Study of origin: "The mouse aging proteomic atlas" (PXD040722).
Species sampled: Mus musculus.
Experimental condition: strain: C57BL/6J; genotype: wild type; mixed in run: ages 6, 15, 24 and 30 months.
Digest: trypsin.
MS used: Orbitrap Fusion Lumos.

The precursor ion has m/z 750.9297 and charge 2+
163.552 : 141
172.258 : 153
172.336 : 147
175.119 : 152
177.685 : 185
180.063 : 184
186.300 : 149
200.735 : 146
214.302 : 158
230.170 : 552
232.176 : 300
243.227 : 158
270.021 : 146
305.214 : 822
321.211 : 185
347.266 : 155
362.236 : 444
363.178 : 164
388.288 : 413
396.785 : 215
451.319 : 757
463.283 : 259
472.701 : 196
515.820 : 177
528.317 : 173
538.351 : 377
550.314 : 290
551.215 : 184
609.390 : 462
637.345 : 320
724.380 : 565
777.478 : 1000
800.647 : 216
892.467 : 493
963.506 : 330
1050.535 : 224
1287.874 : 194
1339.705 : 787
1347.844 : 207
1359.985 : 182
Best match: (tmtpro)-GTSSSPAASK(tmtpro) - very high, 99%
Calculated monoisotopic mass: 1499.8441 Da | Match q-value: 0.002 | From protein: E3 ubiquitin-protein ligase DTX3L (Dtx3l, Q3UIR3) | Position in protein: 554-563 | Measured neutral mass: 1499.845 Da
Marked peaks:
163.552 : 141 <?>
172.258 : 153 <?>
172.336 : 147 <?>
175.119 : 152 <?>
177.685 : 185 <?>
180.063 : 184 <?>
186.300 : 149 <?>
200.735 : 146 <?>
214.302 : 158 <?>
230.170 : 552 <?>
232.176 : 300 <?>
243.227 : 158 <?>
270.021 : 146 <?>
305.214 : 822 <tag ion>
321.211 : 185 <?>
347.266 : 155 <?>
362.236 : 444 <b1+>
363.178 : 164 <?>
388.288 : 413 <?>
396.785 : 215 <?>
451.319 : 757 <y1+>
463.283 : 259 <b2+>
472.701 : 196 <?>
515.820 : 177 <?>
528.317 : 173 <?>
538.351 : 377 <y2+>
550.314 : 290 <b3+>
551.215 : 184 <?>
609.390 : 462 <y3+>
637.345 : 320 <b4+>
724.380 : 565 <b5+>
777.478 : 1000 <y5+>
800.647 : 216 <?>
892.467 : 493 <b7+>
963.506 : 330 <b8+>
1050.535 : 224 <b9+>
1287.874 : 194 <?>
1339.705 : 787 <?>
1347.844 : 207 <?>
1359.985 : 182 <?>